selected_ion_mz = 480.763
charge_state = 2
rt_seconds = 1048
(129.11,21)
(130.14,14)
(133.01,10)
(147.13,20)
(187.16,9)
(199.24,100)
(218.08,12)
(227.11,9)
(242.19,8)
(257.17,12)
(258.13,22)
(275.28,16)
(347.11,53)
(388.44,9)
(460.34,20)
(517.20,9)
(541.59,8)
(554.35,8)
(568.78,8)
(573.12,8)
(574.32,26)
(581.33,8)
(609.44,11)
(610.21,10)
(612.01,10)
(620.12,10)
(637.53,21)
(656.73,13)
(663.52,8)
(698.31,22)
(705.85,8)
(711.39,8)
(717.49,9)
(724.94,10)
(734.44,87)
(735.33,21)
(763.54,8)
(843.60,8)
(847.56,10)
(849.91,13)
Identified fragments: 129.11: y1-18, 147.13: y1, 199.24: a2, 227.11: b2, 257.17: y2-18, 258.13: y2-17, 275.28: y2, 388.44: y3, 517.20: y4, 573.12: b5, 574.32: y5, 717.49: y6-17, 734.44: y6, 735.33: y6+i, 847.56: y7
Call: LIC(cam)GEIQK
Confidence in the match: high
Monoisotopic mass: 959.5110 Da | Explained intensity: 54% | Neutral mass: 959.511 Da

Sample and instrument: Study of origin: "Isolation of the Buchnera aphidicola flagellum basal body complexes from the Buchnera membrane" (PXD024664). Material from Buchnera aphidicola str. APS (Acyrthosiphon pisum) was analysed. For digestion, trypsin was used. The instrument in this experiment was Orbitrap Fusion. Fragment masses are of low resolution, good to about 0.5 m/z.